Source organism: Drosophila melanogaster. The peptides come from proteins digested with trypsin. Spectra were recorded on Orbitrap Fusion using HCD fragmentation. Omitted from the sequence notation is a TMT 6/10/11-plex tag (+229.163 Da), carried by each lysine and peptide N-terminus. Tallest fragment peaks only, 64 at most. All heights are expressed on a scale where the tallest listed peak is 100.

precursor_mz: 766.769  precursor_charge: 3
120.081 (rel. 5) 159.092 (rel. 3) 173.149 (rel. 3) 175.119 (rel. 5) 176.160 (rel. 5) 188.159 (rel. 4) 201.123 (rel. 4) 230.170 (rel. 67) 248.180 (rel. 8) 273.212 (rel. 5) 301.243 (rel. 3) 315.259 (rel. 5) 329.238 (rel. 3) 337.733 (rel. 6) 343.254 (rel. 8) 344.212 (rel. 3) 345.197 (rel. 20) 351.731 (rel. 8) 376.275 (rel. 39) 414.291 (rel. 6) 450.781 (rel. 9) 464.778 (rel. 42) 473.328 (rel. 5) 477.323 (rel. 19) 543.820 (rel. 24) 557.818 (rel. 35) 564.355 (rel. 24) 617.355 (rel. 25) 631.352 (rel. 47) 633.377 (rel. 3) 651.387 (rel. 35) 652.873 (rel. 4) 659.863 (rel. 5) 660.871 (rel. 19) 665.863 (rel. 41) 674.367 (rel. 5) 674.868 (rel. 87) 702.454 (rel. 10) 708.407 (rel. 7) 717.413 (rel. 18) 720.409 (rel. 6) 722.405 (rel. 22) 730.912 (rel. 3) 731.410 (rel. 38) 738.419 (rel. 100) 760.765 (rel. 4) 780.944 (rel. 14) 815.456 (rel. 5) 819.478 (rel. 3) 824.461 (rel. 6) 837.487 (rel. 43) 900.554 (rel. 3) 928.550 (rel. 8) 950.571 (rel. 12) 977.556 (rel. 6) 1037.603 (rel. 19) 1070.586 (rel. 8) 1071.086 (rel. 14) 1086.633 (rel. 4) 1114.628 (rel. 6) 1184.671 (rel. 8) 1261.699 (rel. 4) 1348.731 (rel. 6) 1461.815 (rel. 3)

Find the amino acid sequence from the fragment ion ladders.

The precursor has m/z 766.769 and charge 3+, which gives a neutral mass of 2297.285 Da.

y ladder as read from the C-terminus, with water plus a proton (19.018) as the base:
y1 376.275: +357.257 = K(+229.16)
y2 477.323: +101.048 = T
y3 564.355: +87.032 = S
y4 651.387: +87.032 = S
y5 738.419: +87.032 = S
y6 837.487: +99.068 = V
y7 950.571: +113.084 = L/I
y8 1037.603: +87.032 = S
y9 1184.671: +147.068 = F
From the final y ion to the full peptide (MH+): 1113.62 = a gap that this step does not resolve

We read the b series from the N-terminus, starting from a proton (1.007):
b1 345.197: +344.190 = D with the terminal +229.16
b2 702.454: +357.257 = K(+229.16)
b4 928.550: +226.096 = a gap that may be E + P (this step gives no order)
b5 1114.628: +186.078 = W
b6 1261.699: +147.071 = F
b7 1348.731: +87.032 = S
b8 1461.815: +113.084 = L/I

These singly charged ions give only part of the sequence: DK(226.096 Da)WFSLVSSSTK. L is written for L/I.

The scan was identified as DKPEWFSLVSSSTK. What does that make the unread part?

Gap 226.096 -> PE (226.095)
Total: 2297.288 Da calculated, 2297.285 Da from the precursor.

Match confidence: 0.99
Labelled peaks:
120.081 imm(F)
159.092 imm(W)
201.123 internal-SL
230.170 tag ion
345.197 b1
351.731 b2 2+
376.275 y1
464.778 b4 2+
477.323 y2
557.818 b5 2+
564.355 y3
631.352 b6 2+
633.377 y4-H2O
651.387 y4
665.863 b7-H2O 2+
674.868 b7 2+
702.454 b2
720.409 y5-H2O
722.405 b8-H2O 2+
731.410 b8 2+
738.419 y5
760.765 p-H2O 3+
780.944 b9 2+
815.456 b10-H2O 2+
819.478 y6-H2O
824.461 b10 2+
837.487 y6
900.554 a4
928.550 b4
950.571 y7
977.556 y13 2+
1037.603 y8
1086.633 a5
1114.628 b5
1184.671 y9
1261.699 b6
1348.731 b7
1461.815 b8